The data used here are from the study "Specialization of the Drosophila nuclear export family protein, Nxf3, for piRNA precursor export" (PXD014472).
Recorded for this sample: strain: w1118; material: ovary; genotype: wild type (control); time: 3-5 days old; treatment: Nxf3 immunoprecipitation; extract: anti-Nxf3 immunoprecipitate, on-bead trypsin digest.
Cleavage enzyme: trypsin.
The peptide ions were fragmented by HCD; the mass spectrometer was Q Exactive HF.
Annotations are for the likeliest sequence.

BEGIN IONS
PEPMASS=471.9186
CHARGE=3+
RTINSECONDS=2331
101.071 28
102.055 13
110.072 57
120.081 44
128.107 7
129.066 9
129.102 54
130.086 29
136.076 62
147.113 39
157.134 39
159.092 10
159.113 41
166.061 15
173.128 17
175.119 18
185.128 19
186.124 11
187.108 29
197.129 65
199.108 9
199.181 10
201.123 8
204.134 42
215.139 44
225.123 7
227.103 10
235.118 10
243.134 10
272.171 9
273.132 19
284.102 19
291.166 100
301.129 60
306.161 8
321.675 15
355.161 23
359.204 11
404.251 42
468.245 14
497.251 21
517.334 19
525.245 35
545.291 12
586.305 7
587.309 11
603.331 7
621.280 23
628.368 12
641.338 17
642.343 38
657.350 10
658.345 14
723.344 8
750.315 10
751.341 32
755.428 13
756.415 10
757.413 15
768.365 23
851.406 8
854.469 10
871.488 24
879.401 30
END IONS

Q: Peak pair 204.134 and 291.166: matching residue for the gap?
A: Measured gap 87.032 versus residue mass 87.032: a match to serine (S).

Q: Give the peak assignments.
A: 147.113 y1, 204.134 y2, 291.166 y3, 404.251 y4, 517.334 y5, 871.488 y8, 586.305 y10++, 243.134 b2, 129.102 y1-H2O, 130.086 y1-NH3, 186.124 y2-H2O, 187.108 y2-NH3, 628.368 y6-NH3, 757.413 y7-NH3, 854.469 y8-NH3, 225.123 b2-H2O, 525.245 b4-H2O, 751.341 b6-H2O, 879.401 b7-H2O, 102.055 a1, 215.139 a2, 173.128 internal-IS-CO, 199.108 internal-PE-CO, 201.123 internal-IS, 227.103 internal-PE, 235.118 internal-HP, 273.132 internal-YH-CO, 301.129 internal-YH, 355.161 internal-PEQ, 468.245 internal-PEQL, 101.071 Imm-Q, 110.072 Imm-H, 136.076 Imm-Y

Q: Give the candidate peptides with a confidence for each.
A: ELYHPEQLISGK
ID confidence: confident, 99%

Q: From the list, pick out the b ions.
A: b2.

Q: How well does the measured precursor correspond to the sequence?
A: The m/z calculates to 471.9173, so the error is +2.8 ppm.

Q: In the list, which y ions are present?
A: y1, y2, y3, y4, y5, y8 and y10.

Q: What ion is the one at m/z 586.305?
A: Peak at m/z 586.305, assigned y10++: the last 10 residues (YHPEQLISGK), charge 2+.